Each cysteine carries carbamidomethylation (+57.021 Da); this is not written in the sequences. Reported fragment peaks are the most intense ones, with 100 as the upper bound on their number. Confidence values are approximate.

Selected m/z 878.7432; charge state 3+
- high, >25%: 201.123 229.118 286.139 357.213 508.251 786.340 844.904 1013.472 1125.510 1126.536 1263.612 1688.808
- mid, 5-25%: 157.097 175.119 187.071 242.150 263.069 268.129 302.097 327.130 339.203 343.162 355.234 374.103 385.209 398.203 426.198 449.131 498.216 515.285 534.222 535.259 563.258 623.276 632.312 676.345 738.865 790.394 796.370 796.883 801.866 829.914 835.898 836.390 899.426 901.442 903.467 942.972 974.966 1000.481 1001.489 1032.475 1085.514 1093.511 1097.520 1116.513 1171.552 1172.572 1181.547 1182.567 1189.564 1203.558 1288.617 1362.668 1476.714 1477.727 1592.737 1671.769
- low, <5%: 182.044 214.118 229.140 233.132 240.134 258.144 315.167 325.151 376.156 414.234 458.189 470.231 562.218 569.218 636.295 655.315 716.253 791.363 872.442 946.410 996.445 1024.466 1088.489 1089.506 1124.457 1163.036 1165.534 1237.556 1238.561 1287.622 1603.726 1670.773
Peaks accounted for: 175.119 is y(1) +R, 508.251 is y(4) +GFE, 623.276 is y(5) +D, 786.340 is y(6) +Y, 899.426 is y(7) +I, 1013.472 is y(8) +N, 1126.536 is y(9) +L, 1263.612 is y(10) +H, 632.312 is y(10)^2, 1362.668 is y(11) +V, 1476.714 is y(12) +N, 738.865 is y(12)^2, 796.370 is y(13)^2 +D, 1688.808 is y(14) +P, 844.904 is y(14)^2, 901.442 is y(15)^2 +L, 974.966 is y(16)^2 +M(ox), 1032.475 is y(17)^2 +D, 1125.510 is y(19)^2 +GE, 1203.558 is y(21)^2 +GV, 229.118 is b(2) +VE, 286.139 is b(3) +G, 385.209 is b(4) +V, 946.410 is b(9), 996.445 is y(8)-NH3, 1670.773 is y(14)-H2O, 1671.769 is y(14)-NH3, 835.898 is y(14)-H2O^2, 836.390 is y(14)-NH3^2, 1000.481 is y(17)-CH4SO^2, 1088.489 is y(18)-NH3^2, 1093.511 is y(19)-CH4SO^2, 1116.513 is y(19)-H2O^2, 1171.552 is y(21)-CH4SO^2, 268.129 is b(3)-H2O, 1603.726 is b(15)-H2O, 201.123 is a(2), 258.144 is a(3), 357.213 is a(4), 157.097 is int(GV), 187.071 is int(EG), 214.118 is int(NV), 263.069 is int(DM(ox)), 302.097 is int(GED), 327.130 is int(PDN), 343.162 is int(EGVG), 376.156 is int(DM(ox)L), 426.198 is int(PDNV), 449.131 is int(GEDM(ox)), 563.258 is int(PDNVH), 676.345 is int(PDNVHL), 1477.727 is y(12) isotope
Possible identities: {"VEGVGEDM(ox)LPDNVHLNIYDGFER": "99%"}
PTMs: oxidation on M8
Precursor mass error: +0.4 ppm
Matched intensity: 82%
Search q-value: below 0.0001

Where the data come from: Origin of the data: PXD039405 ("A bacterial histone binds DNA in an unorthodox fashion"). Peptides were generated by digestion with trypsin. Dissociation method: HCD.